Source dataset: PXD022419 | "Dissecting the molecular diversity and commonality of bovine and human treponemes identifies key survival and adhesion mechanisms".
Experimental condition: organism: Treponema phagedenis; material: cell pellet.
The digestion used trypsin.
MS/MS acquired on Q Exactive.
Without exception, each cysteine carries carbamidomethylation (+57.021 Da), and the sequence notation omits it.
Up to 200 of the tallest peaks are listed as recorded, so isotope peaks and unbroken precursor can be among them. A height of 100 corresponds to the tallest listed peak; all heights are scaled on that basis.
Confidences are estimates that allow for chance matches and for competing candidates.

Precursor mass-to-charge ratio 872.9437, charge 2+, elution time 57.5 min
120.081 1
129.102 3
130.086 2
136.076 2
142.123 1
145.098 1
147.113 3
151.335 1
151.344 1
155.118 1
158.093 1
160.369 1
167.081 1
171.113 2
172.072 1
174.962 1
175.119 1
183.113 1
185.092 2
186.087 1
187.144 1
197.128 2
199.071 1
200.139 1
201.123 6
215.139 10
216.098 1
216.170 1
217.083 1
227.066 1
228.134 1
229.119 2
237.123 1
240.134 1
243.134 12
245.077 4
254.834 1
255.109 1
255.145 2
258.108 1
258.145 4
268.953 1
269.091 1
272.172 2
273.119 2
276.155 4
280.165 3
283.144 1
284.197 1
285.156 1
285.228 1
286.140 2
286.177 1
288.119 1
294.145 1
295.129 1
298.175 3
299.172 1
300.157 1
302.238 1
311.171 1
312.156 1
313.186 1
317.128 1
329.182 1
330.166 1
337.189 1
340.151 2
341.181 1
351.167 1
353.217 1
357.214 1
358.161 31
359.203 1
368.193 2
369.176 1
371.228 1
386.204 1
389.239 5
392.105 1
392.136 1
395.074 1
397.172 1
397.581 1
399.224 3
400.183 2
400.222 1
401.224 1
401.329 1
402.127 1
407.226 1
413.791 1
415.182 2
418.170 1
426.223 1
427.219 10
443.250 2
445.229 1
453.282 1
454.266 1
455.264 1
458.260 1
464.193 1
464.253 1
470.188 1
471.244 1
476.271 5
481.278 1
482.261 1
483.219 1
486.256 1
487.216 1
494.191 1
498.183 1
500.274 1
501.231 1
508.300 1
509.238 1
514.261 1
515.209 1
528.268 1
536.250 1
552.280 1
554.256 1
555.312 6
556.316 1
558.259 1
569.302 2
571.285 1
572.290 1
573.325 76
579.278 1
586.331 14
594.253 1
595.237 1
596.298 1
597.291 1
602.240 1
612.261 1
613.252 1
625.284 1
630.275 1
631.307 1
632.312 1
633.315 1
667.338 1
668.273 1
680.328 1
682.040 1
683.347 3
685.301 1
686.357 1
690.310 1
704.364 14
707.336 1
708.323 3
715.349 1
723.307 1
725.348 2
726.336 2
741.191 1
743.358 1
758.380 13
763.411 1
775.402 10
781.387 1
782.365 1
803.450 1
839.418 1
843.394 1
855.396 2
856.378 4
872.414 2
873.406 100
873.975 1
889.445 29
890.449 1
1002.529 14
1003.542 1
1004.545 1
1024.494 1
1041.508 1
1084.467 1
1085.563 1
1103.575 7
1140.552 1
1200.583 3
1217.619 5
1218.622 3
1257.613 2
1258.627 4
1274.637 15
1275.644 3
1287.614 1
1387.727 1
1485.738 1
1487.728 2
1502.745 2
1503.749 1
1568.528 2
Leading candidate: LEDLGNTINAMPSLEK, confident
Modified residues: none
Monoisotopic mass: 1743.8713 Da
Error: +0.9 ppm
Share of listed intensity explained: 63%
Cleavages seen: 14 of 15
Protein match: MotB (motB, Q56332)
Precursor neutral mass: 1743.873 Da
Residues the ladder does not order: L1-E2
Fragment ions:
129.102 y1-H2O
130.086 y1-NH3
147.113 y1
158.093 internal-NA-CO
167.081 internal-PS-H2O
171.113 internal-LG
172.072 internal-GN
183.113 internal-SL-H2O
185.092 internal-PS
186.087 internal-NA
200.139 internal-IN-CO
201.123 internal-SL
215.139 a2
216.098 internal-NT
217.083 internal-ED-CO
227.066 internal-ED-H2O
228.134 internal-IN
229.119 internal-DL
243.134 b2
245.077 internal-ED
255.109 internal-GNT-H2O
258.145 y2-H2O
273.119 internal-GNT
276.155 y2
280.165 internal-PSL-H2O
285.156 internal-LGN
286.140 internal-DLG
298.175 internal-PSL
299.172 internal-INA
311.171 internal-NTI-H2O
317.128 internal-NAM
329.182 internal-NTI
330.166 a3
340.151 b3-H2O
358.161 b3
371.228 y3-H2O
386.204 internal-LGNT
389.239 y3
400.183 internal-DLGN
400.222 internal-TINA
401.224 internal-TINA isotope
415.182 internal-EDLG
427.219 internal-PSLE
443.250 a4
445.229 y8++
458.260 y4-H2O
471.244 b4
476.271 y4
500.274 a5
528.268 b5
555.312 y5-H2O
556.316 y5-H2O isotope
573.325 y5
625.284 b6-NH3
686.357 y6-H2O
704.364 y6
725.348 b7-H2O
726.336 b7-NH3
743.358 b7
758.380 y7-NH3
775.402 y7
839.418 b8-NH3
889.445 y8
890.449 y8 isotope
1002.529 y9
1024.494 b10-NH3
1085.563 y10-H2O
1103.575 y10
1200.583 y11-NH3
1217.619 y11
1218.622 y11 isotope
1257.613 y12-NH3
1274.637 y12
1275.644 y12 isotope
1387.727 y13
1485.738 y14-NH3
1502.745 y14
1503.749 y14 isotope